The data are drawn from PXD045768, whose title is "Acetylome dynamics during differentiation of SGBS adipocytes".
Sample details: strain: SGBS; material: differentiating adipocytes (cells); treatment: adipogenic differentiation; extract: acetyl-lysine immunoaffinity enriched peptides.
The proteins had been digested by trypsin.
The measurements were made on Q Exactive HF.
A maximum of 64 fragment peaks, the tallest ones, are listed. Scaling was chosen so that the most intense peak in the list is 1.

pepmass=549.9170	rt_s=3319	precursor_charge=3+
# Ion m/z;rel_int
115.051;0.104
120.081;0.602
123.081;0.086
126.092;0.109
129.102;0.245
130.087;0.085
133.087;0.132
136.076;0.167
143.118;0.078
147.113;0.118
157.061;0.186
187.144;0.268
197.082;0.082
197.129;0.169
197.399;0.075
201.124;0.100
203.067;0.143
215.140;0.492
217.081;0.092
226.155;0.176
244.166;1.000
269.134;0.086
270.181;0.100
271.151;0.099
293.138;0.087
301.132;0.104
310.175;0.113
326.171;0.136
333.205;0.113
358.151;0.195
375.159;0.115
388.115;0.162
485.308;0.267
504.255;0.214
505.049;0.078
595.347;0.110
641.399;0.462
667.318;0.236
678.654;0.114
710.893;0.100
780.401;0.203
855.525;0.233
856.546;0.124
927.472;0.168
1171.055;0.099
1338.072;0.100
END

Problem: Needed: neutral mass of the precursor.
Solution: (m/z − 1.00728) × 3 = 1646.729 Da.

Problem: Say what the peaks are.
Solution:
147.11 → y1 +K
310.18 → y2 +Y
504.26 → y4 +GH
667.32 → y5 +Y
780.40 → y6 +I
927.47 → y7 +F
203.07 → b2 +SD
129.10 → y1-18
130.09 → y1-17
358.15 → YGH internal
120.08 → immonium F
136.08 → immonium Y

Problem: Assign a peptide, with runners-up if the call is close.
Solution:
#1 SDEEM[+15.9949]LFIYGHYK (99%)

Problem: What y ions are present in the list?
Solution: y1, y2, y4, y5, y6 and y7.